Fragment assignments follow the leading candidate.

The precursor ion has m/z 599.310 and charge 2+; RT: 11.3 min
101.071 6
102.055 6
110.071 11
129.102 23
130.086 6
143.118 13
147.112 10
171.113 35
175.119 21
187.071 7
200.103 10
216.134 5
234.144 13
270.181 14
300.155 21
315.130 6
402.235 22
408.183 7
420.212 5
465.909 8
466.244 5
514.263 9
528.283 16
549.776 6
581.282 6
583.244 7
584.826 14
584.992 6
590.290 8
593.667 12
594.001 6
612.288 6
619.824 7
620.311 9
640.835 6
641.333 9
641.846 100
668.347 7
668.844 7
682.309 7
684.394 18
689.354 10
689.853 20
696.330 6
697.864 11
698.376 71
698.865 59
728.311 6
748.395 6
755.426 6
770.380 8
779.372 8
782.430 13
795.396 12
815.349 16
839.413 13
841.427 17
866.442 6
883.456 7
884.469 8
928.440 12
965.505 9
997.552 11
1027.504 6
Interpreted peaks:
110.07  imm. H
143.12  a2
171.11  b2
270.18  b3
408.18  y7²⁺
514.26  y9²⁺
549.78  y10²⁺
728.31  y6
815.35  y7
928.44  y8
965.51  b9
1027.50  y9
Peptide: VAVISHDDKVD
Match probability: 99%
Mods: none | Theoretical neutral mass: 1196.6037 Da | Cleavages seen: 6 of 10 | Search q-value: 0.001 | Protein: Transcription termination/antitermination protein NusA (nusA, B2UQQ4) | Precursor neutral mass: 1196.605 Da | Cleavage: one end was not made by the enzyme | Stretches of unproven order: H6-K9, V10-D11

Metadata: Sample source (organism): Akkermansia muciniphila ATCC BAA-835. Recorded for this sample: strain: MucT (ATCC BAA-835); material: cells; medium: basal medium; treatment: vehicle control; time: 12 h. Proteins were digested with trypsin. The peptide ions were fragmented by HCD; the mass spectrometer was Orbitrap Exploris 480.